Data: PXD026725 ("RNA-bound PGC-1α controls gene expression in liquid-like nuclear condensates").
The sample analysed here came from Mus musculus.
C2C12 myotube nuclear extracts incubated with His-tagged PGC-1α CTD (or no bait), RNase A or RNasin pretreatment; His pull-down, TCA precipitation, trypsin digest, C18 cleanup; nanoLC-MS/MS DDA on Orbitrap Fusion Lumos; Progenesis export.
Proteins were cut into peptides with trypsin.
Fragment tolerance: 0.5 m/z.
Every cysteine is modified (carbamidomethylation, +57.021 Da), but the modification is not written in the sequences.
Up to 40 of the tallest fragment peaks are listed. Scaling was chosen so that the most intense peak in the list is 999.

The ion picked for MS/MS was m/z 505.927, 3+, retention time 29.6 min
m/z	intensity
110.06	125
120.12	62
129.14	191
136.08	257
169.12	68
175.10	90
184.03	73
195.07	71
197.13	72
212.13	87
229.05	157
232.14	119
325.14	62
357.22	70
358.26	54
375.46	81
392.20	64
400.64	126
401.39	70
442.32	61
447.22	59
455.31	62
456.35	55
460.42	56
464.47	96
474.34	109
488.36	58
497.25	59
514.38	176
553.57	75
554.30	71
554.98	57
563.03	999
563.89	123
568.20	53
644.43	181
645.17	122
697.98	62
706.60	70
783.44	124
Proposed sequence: NNYPVQPSRVEGR
Confidence: 0.99
Modified residues: none
Formula: C64H102N22O21
Intensity explained: 53%
Bond coverage: 7 of 12
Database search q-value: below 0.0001
Protein: Microtubule-associated protein (Map4, A0A0G2JFH2)
Residues: 553-565
Neutral mass: 1514.759 Da
Fragment assignments: 136.08 -> imm Y, 175.10 -> y1, 212.13 -> b2-NH3, 229.05 -> b2, 232.14 -> y2, 392.20 -> b3, 400.64 -> y7 2+, 460.42 -> y4, 514.38 -> y9 2+, 563.03 -> y10 2+, 644.43 -> y11 2+, 783.44 -> y7-NH3